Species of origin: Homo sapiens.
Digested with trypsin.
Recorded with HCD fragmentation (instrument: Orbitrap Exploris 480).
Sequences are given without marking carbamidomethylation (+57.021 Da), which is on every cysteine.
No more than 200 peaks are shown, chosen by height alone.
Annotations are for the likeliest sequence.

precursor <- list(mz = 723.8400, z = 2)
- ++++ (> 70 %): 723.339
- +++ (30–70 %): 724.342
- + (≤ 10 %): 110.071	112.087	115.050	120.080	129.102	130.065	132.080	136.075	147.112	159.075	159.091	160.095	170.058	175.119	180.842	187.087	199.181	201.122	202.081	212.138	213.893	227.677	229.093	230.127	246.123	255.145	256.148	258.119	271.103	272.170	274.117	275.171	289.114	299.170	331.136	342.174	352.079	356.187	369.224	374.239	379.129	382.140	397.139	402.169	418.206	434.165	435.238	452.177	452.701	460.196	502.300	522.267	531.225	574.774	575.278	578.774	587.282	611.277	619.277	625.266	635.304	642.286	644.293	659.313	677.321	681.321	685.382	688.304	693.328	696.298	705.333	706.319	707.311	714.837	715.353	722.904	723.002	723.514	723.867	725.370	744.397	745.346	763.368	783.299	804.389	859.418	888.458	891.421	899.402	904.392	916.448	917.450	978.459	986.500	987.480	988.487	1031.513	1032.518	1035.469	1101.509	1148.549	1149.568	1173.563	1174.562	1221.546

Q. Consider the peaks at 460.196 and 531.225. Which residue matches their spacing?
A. The match is alanine (A): gap 71.029, residue mass 71.037.

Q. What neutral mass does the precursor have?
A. Take the m/z, subtract 1.00728, multiply what remains by 2, and you get 1445.665 Da.

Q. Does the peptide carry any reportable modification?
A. No.

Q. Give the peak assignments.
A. 147.112 -> y1 | 275.171 -> y2 | 374.239 -> y3 | 502.300 -> y4 | 744.397 -> y6 | 859.418 -> y7 | 916.448 -> y8 | 987.480 -> y9 | 1173.563 -> y10 | 587.282 -> y10²⁺ | 274.117 -> b2 | 460.196 -> b3 | 531.225 -> b4 | 129.102 -> y1-H2O | 578.774 -> y10-NH3²⁺ | 246.123 -> a2 | 714.837 -> parent-H2O²⁺ | 159.091 -> W immonium | 160.095 -> W immonium iso1 | 917.450 -> y8 iso1 | 988.487 -> y9 iso1 | 1174.562 -> y10 iso1

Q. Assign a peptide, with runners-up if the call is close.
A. SWWAGDNQQVQK [99%]

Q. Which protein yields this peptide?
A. Coronin-7 (CORO7, P57737), residues 371 to 382.